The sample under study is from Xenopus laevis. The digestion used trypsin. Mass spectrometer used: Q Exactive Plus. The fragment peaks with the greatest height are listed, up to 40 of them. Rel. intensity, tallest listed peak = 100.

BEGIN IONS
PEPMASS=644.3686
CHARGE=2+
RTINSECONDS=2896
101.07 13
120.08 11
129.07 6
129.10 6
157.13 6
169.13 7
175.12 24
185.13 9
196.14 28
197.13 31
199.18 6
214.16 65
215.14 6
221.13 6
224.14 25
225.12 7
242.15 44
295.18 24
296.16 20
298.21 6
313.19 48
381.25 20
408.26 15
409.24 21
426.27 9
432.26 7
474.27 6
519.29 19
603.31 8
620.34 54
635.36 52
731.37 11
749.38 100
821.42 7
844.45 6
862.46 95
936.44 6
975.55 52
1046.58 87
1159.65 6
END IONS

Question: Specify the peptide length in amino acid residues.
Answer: The peptide is 12 residues long.

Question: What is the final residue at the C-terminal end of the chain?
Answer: Arginine, written R.

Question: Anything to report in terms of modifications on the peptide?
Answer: Nope.

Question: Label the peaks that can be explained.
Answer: {"a1": 101.07, "LA-CO internal": 157.13, "y1": 175.12, "LA internal": 185.13, "a2": 214.16, "b2-H2O": 224.14, "b2-NH3": 225.12, "b2": 242.15, "b3-H2O": 295.18, "b3-NH3": 296.16, "LAL internal": 298.21, "b3": 313.19, "b4-H2O": 408.26, "b4-NH3": 409.24, "b4": 426.27, "y4": 432.26, "y5": 519.29, "y6-NH3": 603.31, "y6": 620.34, "precursor-H2O^2": 635.36, "y7-H2O": 731.37, "y7": 749.38, "y8-H2O": 844.45, "y8": 862.46, "y9": 975.55, "y10": 1046.58}

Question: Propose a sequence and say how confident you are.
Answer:
1. QLALLETSSAVR, 99%

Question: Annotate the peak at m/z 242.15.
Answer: m/z 242.15 is due to b2, that is, the first 2 residues (QL), charge 1+.